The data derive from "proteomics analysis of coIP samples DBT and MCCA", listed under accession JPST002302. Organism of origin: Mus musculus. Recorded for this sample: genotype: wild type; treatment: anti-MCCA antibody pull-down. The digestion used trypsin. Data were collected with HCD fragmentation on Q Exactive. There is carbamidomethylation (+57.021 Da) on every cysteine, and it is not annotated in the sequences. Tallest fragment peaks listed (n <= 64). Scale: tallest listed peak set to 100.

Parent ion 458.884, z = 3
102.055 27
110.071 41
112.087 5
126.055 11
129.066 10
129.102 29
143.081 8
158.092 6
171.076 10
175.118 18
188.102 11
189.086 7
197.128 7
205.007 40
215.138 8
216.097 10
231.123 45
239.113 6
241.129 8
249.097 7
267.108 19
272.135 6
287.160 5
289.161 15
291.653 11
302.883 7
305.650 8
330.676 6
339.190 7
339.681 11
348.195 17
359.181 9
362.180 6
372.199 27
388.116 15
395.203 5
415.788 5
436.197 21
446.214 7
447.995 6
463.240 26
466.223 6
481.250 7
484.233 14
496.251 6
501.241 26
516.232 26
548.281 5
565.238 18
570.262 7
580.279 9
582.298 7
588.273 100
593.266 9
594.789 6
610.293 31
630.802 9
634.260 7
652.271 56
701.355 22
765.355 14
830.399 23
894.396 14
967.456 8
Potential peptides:
1) NTKHEISEM(+15.99)NR, 99%
Mods: oxidation on M9; Explained intensity: 66%; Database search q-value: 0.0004; Measured neutral mass: 1373.630 Da; Residues the ladder does not order: none
Annotated peaks:
102.055 27 imm. E
110.071 41 imm. H
112.087 5 imm. R-NH3
126.055 11 none
129.066 10 none
129.102 29 none
143.081 8 none
158.092 6 y1-NH3
171.076 10 none
175.118 18 y1
188.102 11 a2
189.086 7 none
197.128 7 none
205.007 40 none
215.138 8 none
216.097 10 b2
231.123 45 none
239.113 6 none
241.129 8 b4++
249.097 7 none
267.108 19 none
272.135 6 y2-NH3
287.160 5 none
289.161 15 y2
291.653 11 none
302.883 7 none
305.650 8 b5++
330.676 6 none
339.190 7 none
339.681 11 none
348.195 17 none
359.181 9 none
362.180 6 none
372.199 27 y3-CH4SO
388.116 15 none
395.203 5 int KHE
415.788 5 none
436.197 21 y3
446.214 7 none
447.995 6 none
463.240 26 b4-H2O
466.223 6 none
481.250 7 b4
484.233 14 y8-CH4SO++
496.251 6 int TKHE
501.241 26 y4-CH4SO
516.232 26 y8++
548.281 5 y9-CH4SO++
565.238 18 y4
570.262 7 none
580.279 9 y9++
582.298 7 a5
588.273 100 y5-CH4SO
593.266 9 b5-NH3
594.789 6 none
610.293 31 b5
630.802 9 y10++
634.260 7 y5-H2O
652.271 56 y5
701.355 22 y6-CH4SO
765.355 14 y6
830.399 23 y7-CH4SO
894.396 14 y7
967.456 8 y8-CH4SO